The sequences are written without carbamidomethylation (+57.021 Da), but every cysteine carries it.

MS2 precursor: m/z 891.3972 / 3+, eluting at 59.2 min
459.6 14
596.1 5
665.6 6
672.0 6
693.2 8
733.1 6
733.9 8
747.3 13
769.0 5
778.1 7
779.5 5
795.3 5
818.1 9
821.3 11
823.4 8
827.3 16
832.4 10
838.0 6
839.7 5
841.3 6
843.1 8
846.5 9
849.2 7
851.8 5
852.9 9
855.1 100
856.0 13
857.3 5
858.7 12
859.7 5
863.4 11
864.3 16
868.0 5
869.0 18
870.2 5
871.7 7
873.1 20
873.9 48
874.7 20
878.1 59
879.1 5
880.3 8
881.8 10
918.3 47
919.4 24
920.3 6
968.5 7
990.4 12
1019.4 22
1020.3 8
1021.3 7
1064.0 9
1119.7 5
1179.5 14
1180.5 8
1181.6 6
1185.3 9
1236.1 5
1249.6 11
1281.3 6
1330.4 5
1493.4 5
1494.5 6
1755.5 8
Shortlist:
1. LSVREEEGDAEDYCTPGAFELER [99%]
Elemental formula: C112H170N30O44S | Monoisotopic mass: 2671.1708 Da | Precursor mass error: -0.4 ppm | Explained intensity: 43% | Bonds covered: 10 of 22 | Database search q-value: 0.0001
Explained peaks:
459.6  y8²⁺
665.6  b12²⁺
672.0  y11²⁺
693.2  y5
747.3  b13²⁺ or y6-NH3
821.3  y7
827.3  b14²⁺
843.1  b7
869.0  b15-H2O²⁺
878.1  b15²⁺
918.3  y8
919.4  y8 iso1
990.4  b18²⁺
1019.4  y9
1020.3  y9 iso1
1064.0  b19²⁺
1179.5  y10
1180.5  y10 iso1
1185.3  b21²⁺
1249.6  b22²⁺
1330.4  b12
1493.4  b13
1494.5  b13 iso1

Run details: The protease used was trypsin. Peptide fragmentation: CID. Fragments were measured at unit resolution, so match them within 0.5 m/z.